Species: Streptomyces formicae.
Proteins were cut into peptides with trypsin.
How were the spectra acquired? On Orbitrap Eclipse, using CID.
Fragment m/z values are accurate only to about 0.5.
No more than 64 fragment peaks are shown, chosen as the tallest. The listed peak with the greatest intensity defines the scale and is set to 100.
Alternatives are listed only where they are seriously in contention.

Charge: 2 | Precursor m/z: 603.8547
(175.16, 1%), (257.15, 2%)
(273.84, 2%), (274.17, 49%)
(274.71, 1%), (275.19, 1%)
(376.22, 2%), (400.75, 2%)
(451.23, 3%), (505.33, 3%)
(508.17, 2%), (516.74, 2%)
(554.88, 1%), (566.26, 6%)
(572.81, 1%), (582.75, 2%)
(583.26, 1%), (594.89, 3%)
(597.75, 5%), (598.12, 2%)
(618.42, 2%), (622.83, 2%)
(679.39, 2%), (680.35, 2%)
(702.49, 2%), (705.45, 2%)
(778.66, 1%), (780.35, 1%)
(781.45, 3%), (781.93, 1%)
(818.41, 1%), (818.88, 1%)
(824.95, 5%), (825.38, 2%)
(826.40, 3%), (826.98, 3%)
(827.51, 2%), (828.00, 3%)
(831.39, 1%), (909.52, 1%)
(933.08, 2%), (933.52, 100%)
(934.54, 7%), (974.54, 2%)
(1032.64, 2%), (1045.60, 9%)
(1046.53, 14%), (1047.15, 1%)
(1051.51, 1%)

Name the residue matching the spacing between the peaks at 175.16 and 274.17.
Spacing 99.01 -> valine (V), residue mass 99.07.

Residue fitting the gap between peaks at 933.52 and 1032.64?
Difference 99.12, in line with valine (V) (residue mass 99.07).

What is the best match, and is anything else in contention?
1. (+304.21)-AELSIDVR (99%)

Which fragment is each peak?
[(933.52, "b6"), (274.17, "y2"), (934.54, "b6 M+1"), (594.89, "prec-H2O^2"), (505.33, "b2"), (702.49, "y6"), (705.45, "b4"), (1032.64, "b7"), (618.42, "b3"), (175.16, "y1")]

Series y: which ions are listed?
y1, y2 and y6.

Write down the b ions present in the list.
b2, b3, b4, b6 and b7.

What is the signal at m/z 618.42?
m/z 618.42 is identified as b3, representing the first 3 residues (AEL), charge 1+.